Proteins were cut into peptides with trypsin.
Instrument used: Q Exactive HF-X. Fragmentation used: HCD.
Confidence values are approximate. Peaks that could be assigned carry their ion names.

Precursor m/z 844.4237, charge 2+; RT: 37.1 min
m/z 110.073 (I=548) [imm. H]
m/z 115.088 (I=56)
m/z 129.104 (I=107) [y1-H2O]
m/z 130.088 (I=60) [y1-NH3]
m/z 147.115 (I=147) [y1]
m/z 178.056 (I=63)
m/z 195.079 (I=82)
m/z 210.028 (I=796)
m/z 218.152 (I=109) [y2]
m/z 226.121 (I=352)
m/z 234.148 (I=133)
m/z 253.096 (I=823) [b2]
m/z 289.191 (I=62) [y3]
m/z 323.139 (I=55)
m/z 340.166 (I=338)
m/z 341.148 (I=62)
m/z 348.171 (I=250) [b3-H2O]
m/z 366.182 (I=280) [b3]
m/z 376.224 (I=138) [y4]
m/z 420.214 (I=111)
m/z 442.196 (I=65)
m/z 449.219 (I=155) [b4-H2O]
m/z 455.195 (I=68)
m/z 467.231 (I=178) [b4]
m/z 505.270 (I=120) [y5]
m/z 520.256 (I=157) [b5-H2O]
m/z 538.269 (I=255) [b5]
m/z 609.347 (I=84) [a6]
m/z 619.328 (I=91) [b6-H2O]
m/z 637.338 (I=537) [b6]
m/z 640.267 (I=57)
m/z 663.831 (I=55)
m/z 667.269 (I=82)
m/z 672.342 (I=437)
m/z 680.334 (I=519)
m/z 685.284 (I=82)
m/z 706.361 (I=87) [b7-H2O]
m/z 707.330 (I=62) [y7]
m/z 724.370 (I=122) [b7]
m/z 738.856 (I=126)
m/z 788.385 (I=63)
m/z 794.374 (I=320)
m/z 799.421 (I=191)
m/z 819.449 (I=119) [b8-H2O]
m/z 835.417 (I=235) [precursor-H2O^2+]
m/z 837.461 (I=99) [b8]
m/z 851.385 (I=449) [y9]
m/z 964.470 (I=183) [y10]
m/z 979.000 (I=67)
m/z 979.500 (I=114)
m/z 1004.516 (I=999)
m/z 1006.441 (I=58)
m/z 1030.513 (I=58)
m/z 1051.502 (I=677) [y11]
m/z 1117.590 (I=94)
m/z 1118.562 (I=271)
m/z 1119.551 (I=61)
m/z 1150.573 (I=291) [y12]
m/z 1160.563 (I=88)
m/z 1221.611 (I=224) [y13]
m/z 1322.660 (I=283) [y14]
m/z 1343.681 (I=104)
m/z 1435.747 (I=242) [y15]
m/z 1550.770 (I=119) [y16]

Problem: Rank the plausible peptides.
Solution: HDLTAVSIGSSDESAAK, 0.99
Looks chimeric with: ETDPQNPINPYGESK [z=2] - y2 = 234.148; y4 = 420.214; y6 = 680.334; b6 = 685.284; y7 = 794.374; y9 = 1004.516; y10 = 1118.562; y12 = 1343.681